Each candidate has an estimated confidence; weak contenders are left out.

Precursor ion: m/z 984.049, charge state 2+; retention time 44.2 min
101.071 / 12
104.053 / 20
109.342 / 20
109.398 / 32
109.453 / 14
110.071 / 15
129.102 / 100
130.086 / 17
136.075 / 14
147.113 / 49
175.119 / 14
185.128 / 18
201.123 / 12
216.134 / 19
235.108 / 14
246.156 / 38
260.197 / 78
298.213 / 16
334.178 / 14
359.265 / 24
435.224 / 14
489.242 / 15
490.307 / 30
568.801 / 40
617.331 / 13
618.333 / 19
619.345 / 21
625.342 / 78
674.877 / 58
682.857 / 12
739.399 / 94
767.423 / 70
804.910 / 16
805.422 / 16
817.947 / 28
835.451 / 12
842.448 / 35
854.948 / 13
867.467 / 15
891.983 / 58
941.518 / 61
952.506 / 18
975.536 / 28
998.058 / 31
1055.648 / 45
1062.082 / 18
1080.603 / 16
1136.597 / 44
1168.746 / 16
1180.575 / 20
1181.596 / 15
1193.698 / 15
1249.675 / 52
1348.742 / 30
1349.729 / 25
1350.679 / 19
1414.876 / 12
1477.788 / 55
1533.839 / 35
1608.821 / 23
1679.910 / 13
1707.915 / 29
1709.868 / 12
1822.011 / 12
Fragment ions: {"129.102": "y1-H2O", "739.399": "b13++", "625.342": "b11++", "260.197": "y2", "674.877": "b12++", "891.983": "y15++", "1477.788": "b13", "1249.675": "b11", "147.113": "y1", "1136.597": "b10", "568.801": "b10++", "490.307": "y4", "1348.742": "b12", "1707.915": "b15", "975.536": "precursor-NH3++", "359.265": "y3", "1608.821": "b14", "619.345": "y5", "104.053": "Imm-M", "185.128": "b2", "130.086": "y1-NH3", "804.910": "b14++", "298.213": "b3", "1679.910": "a15", "835.451": "y14++"}
Interpretation: ALIPRPETEELVEMVLK (0.99)
Modified residues: none
Molecular formula: C88H151N21O27S
Theoretical neutral mass: 1966.0809 Da
Taxon: Akkermansia muciniphila
Order not fixed by the main ion series: A1-L2, P4-E10
Likely also present: SFVTPQDIKDLAHDILR/2 at m/z 984.53, with y1 175.119, b2 235.108, b3 334.178, b4 435.224, y10 1193.698, y13 1533.839

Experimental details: Sample from Akkermansia muciniphila ATCC BAA-835. Sample details: strain: MucT (ATCC BAA-835); material: cells; medium: basal medium; treatment: vehicle control; time: 21 h. The enzyme used for digestion was trypsin. Which instrument and fragmentation? Orbitrap Exploris 480 and HCD.